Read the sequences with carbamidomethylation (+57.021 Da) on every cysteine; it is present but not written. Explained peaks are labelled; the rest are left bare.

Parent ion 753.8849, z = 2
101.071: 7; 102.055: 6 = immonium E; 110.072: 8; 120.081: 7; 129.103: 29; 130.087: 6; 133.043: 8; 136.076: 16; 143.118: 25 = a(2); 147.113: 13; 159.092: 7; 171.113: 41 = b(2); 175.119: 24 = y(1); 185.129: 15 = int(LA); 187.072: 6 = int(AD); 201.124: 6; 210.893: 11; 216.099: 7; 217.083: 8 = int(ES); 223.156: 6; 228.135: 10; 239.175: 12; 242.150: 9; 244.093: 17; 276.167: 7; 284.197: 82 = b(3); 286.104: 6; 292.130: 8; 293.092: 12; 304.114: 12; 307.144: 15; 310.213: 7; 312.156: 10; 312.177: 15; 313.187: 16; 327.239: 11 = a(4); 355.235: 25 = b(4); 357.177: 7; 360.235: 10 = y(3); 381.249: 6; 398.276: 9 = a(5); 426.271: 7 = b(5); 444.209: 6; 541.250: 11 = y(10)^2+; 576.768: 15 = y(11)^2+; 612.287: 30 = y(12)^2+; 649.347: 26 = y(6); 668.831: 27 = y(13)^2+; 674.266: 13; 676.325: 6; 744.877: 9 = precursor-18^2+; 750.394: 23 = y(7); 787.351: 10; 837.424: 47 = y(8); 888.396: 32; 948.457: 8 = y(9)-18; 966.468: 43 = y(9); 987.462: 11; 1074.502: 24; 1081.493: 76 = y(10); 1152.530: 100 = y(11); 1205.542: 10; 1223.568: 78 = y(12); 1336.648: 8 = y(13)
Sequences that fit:
#1 GLLAADESTGTMGKR | 99%
Calculated monoisotopic mass: 1505.7508 Da
Mass error: +3.0 ppm
Bonds covered: 10 of 14
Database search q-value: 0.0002
Protein: Fructose-bisphosphate aldolase (LOC116288771, A0A6P8H7K2)
Order taken from the database: G1-L2, G10-M12, G13-K14

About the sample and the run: The origin of the sample is Actinia fragacea. The sample: extract: SDT buffer protein extract, trypsin digest. Peptides were produced with trypsin as the protease. Fragmentation: HCD; instrument: Q Exactive HF.